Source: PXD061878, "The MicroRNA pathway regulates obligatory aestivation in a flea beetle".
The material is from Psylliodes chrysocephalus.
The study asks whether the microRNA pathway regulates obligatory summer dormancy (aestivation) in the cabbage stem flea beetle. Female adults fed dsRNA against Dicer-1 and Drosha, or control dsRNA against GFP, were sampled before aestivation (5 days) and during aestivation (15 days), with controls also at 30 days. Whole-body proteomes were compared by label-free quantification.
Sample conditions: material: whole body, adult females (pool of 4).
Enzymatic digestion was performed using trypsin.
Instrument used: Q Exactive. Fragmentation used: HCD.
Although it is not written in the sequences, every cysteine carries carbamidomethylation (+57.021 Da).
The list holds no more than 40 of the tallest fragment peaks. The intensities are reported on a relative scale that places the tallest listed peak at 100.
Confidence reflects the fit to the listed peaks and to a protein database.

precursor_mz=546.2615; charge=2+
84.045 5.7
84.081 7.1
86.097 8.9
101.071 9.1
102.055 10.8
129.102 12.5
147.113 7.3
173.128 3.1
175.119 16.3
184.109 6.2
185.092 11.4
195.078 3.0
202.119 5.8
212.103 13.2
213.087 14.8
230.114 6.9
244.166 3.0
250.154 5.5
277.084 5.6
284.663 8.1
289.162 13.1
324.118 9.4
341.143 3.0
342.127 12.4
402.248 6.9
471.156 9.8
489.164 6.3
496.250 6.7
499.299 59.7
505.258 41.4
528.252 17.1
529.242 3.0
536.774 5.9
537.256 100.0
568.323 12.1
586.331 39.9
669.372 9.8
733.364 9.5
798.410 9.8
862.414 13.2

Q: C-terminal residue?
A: R, arginine.

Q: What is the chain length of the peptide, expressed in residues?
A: Its length is 9 residues.

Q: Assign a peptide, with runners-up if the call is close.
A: QTEM(ox)SPLNR
Estimated confidence: 0.99

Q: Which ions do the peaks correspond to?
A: 84.045 [imm(E-H2O)] | 86.097 [imm(L/I)] | 101.071 [a1] | 102.055 [imm(E)] | 175.119 [y1] | 185.092 [internal SP] | 202.119 [a2] | 212.103 [b2-H2O] | 213.087 [b2-NH3] | 230.114 [b2] | 250.154 [y4^2] | 277.084 [internal EM(ox)] | 284.663 [y5-H2O^2] | 289.162 [y2] | 341.143 [b3-H2O] | 342.127 [b3-NH3] | 402.248 [y3] | 489.164 [b4-NH3] | 499.299 [y4] | 537.256 [p-H2O^2] | 568.323 [y5-H2O] | 586.331 [y5] | 669.372 [y6-CH4SO] | 733.364 [y6] | 798.410 [y7-CH4SO] | 862.414 [y7]